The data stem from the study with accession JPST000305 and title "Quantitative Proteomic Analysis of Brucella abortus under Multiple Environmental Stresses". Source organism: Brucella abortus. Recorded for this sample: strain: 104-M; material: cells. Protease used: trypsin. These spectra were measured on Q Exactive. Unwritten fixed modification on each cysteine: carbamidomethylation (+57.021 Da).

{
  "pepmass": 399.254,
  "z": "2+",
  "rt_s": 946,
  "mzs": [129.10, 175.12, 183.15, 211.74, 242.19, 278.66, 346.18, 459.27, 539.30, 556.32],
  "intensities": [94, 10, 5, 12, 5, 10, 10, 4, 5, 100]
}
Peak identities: 175.12 is y1 | 242.19 is b2 | 278.66 is y5(2+) | 346.18 is y3 | 459.27 is y4 | 539.30 is y5-NH3 | 556.32 is y5
Match: LKPLGNR - 99%
Elemental formula: C35H64N12O9
Matched intensity: 56%
Bonds covered: 4 of 6
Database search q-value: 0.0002
From protein: Hydrogenobyrinate a,c-diamide synthase (cobB, Q57CK2)
Position in protein: 238-244
Observed mass: 796.493 Da
Order not fixed by the main ion series: L1-K2, G5-N6